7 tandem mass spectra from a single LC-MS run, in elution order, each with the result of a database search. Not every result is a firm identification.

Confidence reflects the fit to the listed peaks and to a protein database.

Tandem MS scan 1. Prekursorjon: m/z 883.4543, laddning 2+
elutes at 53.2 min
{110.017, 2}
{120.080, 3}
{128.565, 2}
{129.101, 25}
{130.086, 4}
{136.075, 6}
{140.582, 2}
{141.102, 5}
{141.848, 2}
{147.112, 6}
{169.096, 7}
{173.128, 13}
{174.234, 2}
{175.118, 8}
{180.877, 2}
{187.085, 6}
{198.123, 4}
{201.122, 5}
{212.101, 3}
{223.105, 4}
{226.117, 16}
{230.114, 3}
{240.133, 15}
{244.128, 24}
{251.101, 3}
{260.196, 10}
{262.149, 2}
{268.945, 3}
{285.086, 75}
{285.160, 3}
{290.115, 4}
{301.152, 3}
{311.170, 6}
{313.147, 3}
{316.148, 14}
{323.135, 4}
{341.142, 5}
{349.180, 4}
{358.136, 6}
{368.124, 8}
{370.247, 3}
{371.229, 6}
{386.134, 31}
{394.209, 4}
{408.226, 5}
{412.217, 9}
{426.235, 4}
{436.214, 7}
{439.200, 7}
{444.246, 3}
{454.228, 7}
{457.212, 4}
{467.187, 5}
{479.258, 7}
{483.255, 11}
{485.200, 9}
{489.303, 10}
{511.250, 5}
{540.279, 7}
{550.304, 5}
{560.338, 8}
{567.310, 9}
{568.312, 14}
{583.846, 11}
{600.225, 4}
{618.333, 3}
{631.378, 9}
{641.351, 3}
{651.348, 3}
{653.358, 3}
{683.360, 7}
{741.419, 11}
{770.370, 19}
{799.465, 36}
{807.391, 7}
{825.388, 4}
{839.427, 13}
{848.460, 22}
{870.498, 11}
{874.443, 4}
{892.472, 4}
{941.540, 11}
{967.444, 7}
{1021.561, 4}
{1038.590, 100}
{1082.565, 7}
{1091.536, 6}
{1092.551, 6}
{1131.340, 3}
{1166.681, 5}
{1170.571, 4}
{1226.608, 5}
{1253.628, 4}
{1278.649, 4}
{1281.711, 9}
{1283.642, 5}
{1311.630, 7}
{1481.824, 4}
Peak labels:
1038.590 → y11
285.086 → b2
799.465 → y8
386.134 → b3
129.101 → y1-H2O
244.128 → int DK
240.133 → int PAA
316.148 → int TVD
173.128 → int TV-CO
583.846 → y12++
741.419 → y15++
870.498 → y9
941.540 → y10
489.303 → y4
260.196 → y2
485.200 → b4
1281.711 → y13
631.378 → y6
412.217 → int DKPA
368.124 → b3-H2O
560.338 → y5
540.279 → int PAAATQ
967.444 → b9
169.096 → int PA
479.258 → int PAAPAA
371.229 → y3-NH3
311.170 → int AAPA
358.136 → a3
147.112 → y1
408.226 → int PAAPA
1166.681 → y12
201.122 → int TV
141.102 → int PA-CO
467.187 → b4-H2O
1481.824 → y15
874.443 → precursor-H2O++
130.086 → y1-NH3
600.225 → b5
1021.561 → y11-NH3
120.080 → imm F
370.247 → y3-H2O
212.101 → int TQ-H2O
444.246 → int TVDK
230.114 → int TQ
641.351 → y13++
301.152 → int ATQ
Proposed peptide: FDTVDKPAAPAAATQLK and a sodium ion in place of a proton (+21.982 Da), position not fixed by the fragments (90%)

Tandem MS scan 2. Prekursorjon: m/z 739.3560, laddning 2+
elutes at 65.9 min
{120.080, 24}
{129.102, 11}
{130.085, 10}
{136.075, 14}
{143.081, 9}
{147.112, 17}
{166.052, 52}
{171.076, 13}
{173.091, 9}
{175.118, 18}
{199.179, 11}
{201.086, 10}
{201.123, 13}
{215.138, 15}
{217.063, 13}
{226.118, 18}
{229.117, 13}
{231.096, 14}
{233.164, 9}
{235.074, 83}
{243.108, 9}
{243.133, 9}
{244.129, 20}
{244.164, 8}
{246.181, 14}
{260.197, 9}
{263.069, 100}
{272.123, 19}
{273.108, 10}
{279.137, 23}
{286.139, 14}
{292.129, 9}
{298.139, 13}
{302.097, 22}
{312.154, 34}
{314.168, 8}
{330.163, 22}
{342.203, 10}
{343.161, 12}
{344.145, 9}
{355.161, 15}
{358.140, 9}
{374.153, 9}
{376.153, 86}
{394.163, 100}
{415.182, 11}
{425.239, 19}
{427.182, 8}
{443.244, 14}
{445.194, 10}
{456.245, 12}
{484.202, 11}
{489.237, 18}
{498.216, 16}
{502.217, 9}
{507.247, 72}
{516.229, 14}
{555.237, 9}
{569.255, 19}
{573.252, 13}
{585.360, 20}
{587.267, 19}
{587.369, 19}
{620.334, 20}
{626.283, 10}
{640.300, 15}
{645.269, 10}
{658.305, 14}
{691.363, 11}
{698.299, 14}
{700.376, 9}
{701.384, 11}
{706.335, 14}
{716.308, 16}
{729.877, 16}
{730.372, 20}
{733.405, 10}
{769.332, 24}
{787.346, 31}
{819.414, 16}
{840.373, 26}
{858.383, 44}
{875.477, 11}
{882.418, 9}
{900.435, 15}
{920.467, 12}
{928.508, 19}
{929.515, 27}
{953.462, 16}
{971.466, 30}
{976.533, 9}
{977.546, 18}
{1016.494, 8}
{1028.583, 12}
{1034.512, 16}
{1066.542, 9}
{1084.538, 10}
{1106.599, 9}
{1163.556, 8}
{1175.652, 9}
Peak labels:
394.163 → y3
376.153 → y3-H2O
507.247 → y4
858.383 → b9
787.346 → b8
971.466 → b10
840.373 → b9-H2O
769.332 → b8-H2O
279.137 → y2
330.163 → y3-CH4SO
620.334 → y5
244.129 → b3
272.123 → int AAE
569.255 → b6-H2O
587.267 → b6
489.237 → y4-H2O
226.118 → b3-H2O
953.462 → b10-H2O
498.216 → b5-H2O
355.161 → b4-H2O
215.138 → y2-CH4SO
516.229 → b5
658.305 → b7
286.139 → int E(me)AA
343.161 → int AAEA
415.182 → int EE(me)AA
691.363 → y6
342.203 → int LID
445.194 → int ATEE(me)
374.153 → int TEE(me)
1066.542 → b11-H2O
143.081 → b2
344.145 → int EE(me)A
314.168 → int EAL
Proposed peptide: AATEE(me)AAEALIDM(ox)L (80%) / something unlisted (20%)

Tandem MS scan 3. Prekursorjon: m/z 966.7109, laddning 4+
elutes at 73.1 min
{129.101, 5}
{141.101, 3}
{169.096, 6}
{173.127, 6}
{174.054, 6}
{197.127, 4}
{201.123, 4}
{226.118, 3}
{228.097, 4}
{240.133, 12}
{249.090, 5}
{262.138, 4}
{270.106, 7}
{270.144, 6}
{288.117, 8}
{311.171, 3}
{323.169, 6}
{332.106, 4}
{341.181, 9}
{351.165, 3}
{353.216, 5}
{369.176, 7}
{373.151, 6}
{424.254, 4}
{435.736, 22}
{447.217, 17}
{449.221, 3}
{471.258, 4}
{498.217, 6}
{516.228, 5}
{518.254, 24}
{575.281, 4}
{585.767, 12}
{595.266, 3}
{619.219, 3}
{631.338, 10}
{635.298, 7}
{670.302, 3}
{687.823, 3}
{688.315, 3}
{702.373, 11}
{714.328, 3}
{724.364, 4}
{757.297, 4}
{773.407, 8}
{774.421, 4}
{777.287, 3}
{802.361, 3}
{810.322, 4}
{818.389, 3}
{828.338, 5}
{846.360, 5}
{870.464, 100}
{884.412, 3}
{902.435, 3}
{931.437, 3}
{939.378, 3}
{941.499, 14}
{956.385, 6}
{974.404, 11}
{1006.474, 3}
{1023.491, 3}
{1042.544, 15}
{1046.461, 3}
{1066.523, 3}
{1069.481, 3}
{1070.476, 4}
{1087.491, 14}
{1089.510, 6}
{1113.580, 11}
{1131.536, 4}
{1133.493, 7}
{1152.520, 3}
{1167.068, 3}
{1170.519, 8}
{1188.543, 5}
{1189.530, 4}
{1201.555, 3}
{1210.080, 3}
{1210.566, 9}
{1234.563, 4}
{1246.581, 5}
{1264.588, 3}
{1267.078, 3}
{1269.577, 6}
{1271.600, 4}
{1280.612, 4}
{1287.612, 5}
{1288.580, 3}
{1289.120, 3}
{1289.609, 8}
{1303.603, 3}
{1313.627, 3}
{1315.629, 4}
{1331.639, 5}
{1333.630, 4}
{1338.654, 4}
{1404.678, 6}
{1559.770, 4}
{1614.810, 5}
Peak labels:
870.464 → y9
518.254 → y5
435.736 → y9++
447.217 → y4
1042.544 → y11
941.499 → y10
1087.491 → b11
240.133 → int APA
1113.580 → y12
702.373 → y7
974.404 → b10
631.338 → y6
341.181 → int ATAP
1210.566 → b24++
1170.519 → b12-H2O
773.407 → y8
288.117 → b3
369.176 → b4-H2O
270.106 → b3-H2O
498.217 → b5-H2O
173.127 → int TV-CO
1269.577 → b13-H2O
169.096 → int AP
956.385 → b10-H2O
270.144 → int TAP
1331.639 → y13
353.216 → int PAAI
1287.612 → b13
1188.543 → b12
846.360 → b9
828.338 → b9-H2O
516.228 → b5
129.101 → y1-H2O
262.138 → y2
1559.770 → y15
1280.612 → y25-NH3++
332.106 → int ESD
424.254 → int PAAIA
201.123 → int TV
1070.476 → b11-NH3
471.258 → y10++
575.281 → int KDLW(diox)
1338.654 → y26++
757.297 → b8-H2O
1069.481 → b11-H2O
1313.627 → y13-H2O
1210.080 → y23++
1289.120 → y25++
1201.555 → b24-H2O++
311.171 → int APAA
1267.078 → b25++
141.101 → int AP-CO
1066.523 → y20++
Proposed peptide: EGTVEDGSAQITVSASAESDEIKDLW(diox)ATAPAAIAGQDK (85%) / something unlisted (15%)
Elemental formula: C162H259N43O66 | Precursor error: -2.3 ppm | Order not shown by the fragments: E1-T3, V4-E5, D6-A9, S14-A15, S16-E18, S19-K23, G35-Q36, D37-K38

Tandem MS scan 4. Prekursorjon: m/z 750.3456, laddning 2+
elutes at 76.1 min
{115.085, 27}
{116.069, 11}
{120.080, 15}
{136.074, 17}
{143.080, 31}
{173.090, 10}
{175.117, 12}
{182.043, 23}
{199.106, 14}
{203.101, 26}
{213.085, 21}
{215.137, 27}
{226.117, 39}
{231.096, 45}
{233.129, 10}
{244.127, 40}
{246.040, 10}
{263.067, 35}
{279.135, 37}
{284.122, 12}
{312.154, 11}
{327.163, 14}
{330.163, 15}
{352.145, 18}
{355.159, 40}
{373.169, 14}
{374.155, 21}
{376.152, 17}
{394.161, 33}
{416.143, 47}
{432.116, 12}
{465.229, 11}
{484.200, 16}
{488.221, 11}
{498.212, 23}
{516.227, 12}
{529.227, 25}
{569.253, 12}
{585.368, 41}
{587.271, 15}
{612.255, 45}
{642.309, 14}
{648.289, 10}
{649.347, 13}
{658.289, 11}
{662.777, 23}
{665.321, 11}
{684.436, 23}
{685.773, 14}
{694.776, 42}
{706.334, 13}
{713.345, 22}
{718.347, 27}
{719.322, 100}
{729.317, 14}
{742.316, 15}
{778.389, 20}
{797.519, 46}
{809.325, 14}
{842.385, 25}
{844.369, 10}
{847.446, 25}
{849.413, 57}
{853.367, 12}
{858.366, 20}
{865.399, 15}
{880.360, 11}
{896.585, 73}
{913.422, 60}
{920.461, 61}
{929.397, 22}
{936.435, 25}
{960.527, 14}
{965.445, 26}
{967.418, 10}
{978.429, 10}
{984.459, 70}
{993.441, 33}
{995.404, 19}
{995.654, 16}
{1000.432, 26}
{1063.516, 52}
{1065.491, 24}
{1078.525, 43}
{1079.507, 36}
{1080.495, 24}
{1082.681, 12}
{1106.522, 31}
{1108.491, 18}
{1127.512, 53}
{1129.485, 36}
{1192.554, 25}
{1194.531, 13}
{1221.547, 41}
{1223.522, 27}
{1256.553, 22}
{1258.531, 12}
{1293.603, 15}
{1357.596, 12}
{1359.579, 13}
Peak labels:
1127.512 → y10
1063.516 → y10-CH4SO
1221.547 → b12
355.159 → b4-H2O
244.127 → b3
226.117 → b3-H2O
279.135 → y2
143.080 → b2
215.137 → y2-CH4SO
115.085 → a2
718.347 → precursor-CH4SO++
1192.554 → y11-CH4SO
1256.553 → y11
484.200 → b5-H2O
1293.603 → y12-CH4SO
373.169 → b4
1357.596 → y12
844.369 → b9
Proposed peptide: AATEEAAEALIEM(ox)L + a sodium ion in place of a proton (+21.982 Da) (site open) (35%) / something unlisted (65%)

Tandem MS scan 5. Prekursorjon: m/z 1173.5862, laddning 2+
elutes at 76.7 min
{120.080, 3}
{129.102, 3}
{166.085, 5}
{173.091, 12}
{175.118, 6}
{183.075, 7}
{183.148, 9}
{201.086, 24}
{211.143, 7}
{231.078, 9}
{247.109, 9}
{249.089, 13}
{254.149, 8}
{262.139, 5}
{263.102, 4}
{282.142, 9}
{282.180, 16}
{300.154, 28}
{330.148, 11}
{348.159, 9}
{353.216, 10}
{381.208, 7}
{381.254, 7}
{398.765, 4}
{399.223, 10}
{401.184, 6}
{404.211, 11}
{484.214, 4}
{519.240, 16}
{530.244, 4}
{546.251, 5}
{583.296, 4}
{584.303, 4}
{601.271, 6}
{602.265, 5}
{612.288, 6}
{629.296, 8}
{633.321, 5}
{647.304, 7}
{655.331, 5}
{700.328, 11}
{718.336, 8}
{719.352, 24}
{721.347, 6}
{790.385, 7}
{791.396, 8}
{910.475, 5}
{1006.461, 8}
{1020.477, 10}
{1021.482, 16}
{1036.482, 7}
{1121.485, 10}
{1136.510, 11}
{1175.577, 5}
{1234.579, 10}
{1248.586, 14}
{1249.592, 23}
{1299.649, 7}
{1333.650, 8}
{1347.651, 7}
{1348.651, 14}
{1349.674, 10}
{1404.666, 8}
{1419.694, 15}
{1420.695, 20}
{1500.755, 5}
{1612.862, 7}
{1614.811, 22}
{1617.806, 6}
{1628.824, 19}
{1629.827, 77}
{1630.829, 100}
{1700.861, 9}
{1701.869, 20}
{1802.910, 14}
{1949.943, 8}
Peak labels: none
Proposed peptide: no confident match

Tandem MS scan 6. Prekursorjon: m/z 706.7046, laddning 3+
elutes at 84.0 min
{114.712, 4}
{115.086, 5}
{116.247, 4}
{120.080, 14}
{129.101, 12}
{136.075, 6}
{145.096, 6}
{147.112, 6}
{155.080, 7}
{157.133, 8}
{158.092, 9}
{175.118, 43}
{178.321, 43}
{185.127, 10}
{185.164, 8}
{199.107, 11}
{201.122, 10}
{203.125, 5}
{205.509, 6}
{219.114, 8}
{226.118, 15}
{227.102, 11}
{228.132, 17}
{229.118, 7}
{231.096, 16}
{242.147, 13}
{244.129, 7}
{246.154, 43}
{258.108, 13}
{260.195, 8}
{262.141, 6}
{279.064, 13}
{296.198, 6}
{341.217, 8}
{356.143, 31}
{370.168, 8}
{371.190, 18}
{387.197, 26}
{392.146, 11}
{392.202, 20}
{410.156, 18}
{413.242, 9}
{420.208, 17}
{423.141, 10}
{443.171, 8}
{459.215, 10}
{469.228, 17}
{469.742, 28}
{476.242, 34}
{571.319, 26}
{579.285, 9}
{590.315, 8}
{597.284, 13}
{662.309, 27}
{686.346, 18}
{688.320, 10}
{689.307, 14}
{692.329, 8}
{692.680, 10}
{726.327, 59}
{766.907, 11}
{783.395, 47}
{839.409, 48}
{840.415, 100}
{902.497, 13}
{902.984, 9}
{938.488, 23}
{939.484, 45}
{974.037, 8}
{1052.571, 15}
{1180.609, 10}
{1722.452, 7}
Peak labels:
840.415 → y8
726.327 → b6
839.409 → b7
783.395 → y7
939.484 → y9
175.118 → y1
356.143 → b3
571.319 → y5
387.197 → y3
392.202 → y7++
686.346 → y6
371.190 → int ELQ
469.228 → b4
228.132 → int VQ
1052.571 → y10
242.147 → int LQ
258.108 → int QE
597.284 → b5
199.107 → a2
227.102 → b2
185.127 → int AL
158.092 → y1-NH3
341.217 → int IVQ
370.168 → y3-NH3
157.133 → int AL-CO
155.080 → int GP
Proposed peptide: (+26)-EAELQEIVQLVGPDALPDR (85%) / something unlisted (15%)
Precursor error: -4.0 ppm | Order not shown by the fragments: E1-A2, V8-Q9, A15-L16, P17-D18

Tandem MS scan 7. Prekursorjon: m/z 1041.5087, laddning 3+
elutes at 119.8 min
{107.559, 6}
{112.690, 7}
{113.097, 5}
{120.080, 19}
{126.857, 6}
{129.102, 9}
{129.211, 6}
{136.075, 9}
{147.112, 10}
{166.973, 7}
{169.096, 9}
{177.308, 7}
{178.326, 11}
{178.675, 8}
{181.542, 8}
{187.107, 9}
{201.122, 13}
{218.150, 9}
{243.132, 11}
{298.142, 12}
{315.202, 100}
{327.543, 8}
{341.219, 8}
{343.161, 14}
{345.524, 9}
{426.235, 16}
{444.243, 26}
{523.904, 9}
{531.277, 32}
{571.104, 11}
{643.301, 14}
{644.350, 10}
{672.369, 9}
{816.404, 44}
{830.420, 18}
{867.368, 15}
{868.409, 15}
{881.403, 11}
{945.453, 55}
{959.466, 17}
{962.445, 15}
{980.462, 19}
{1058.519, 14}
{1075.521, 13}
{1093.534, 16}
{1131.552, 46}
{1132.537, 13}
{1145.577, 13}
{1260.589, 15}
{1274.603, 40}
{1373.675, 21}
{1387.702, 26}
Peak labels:
315.202 → y3
945.453 → y9
1131.552 → y11
816.404 → y8
1274.603 → y12
531.277 → y5
444.243 → y4
1387.702 → y13
980.462 → b9
120.080 → imm F
1093.534 → b10
426.235 → y4-H2O
962.445 → b9-H2O
867.368 → b8
343.161 → int NVE
201.122 → b2
1075.521 → b10-H2O
298.142 → int EPA
243.132 → int EI
147.112 → y1
169.096 → int PA
129.102 → y1-H2O
218.150 → y2
187.107 → int SV
Proposed peptide: LSFSSSEEIISNVENVLE(me)SVEGEVSEPAK (30%) / LSFSSSEEIISNVENVLESVE(me)GEVSEPAK (25%) / LSFSSSEEIISNVE(me)NVLESVEGEVSEPAK (20%) / LSFSSSEEIISNVENVLESVEGE(me)VSEPAK (10%) / something unlisted (15%)

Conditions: Sample origin: Methanococcus maripaludis. Strep-tagged bait proteins purified on Strep-Tactin resin; bait-containing fractions combined and processed (some as gel bands); LC-MS/MS on Orbitrap Fusion Lumos. Recorded for this sample: material: Strep-Tactin affinity-purified protein complexes. Protease used: trypsin. Instrument of acquisition: Orbitrap Fusion Lumos.